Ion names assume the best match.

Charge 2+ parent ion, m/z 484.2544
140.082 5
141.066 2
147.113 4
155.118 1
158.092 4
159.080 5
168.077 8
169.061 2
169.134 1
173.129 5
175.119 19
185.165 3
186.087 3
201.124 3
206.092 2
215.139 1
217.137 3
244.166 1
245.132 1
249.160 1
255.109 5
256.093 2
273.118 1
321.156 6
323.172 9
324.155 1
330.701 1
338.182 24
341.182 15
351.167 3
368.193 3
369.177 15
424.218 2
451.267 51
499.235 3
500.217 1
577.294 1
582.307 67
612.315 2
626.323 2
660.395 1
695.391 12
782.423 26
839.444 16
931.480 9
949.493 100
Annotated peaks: a2+ 158.092 | b2-H2O+ 168.077 | b2-NH3+ 169.061 | SL-CO internal 173.129 | y1+ 175.119 | b2+ 186.087 | SL internal 201.124 | LM-CO internal 217.137 | LM internal 245.132 | b3-H2O+ 255.109 | b3-NH3+ 256.093 | b3+ 273.118 | y2-NH3+ 321.156 | y2+ 338.182 | b4-H2O+ 368.193 | b4-NH3+ 369.177 | y3+ 451.267 | b5-H2O+ 499.235 | b5-NH3+ 500.217 | y4+ 582.307 | b6-H2O+ 612.315 | y5+ 695.391 | y6+ 782.423 | y7+ 839.444
Best hit: QGSLMLYR
How sure: firm
Other candidates: none
Modified residues: none; Elemental formula: C42H70N12O12S; Calculated mass: 966.4957 Da; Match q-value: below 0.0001; Source protein: Processing of 1, ribonuclease P/MRP family, (S. cerevisiae) (Pop1, Q8K205); Position in protein: 289-296; Organism: Mus musculus; Neutral mass: 966.494 Da; Residues the ladder does not order: none

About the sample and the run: This one is from Mus musculus. Recorded for this sample: material: RNA pull-down eluate from differentiated neuronal cell lysate; extract: desthiobiotinylated RNA affinity purification. Digestion protease: trypsin. Instrument of acquisition: Q Exactive HF. Peaks come from MaxQuant's processed lists, in which most multiply charged fragments are given as 1+.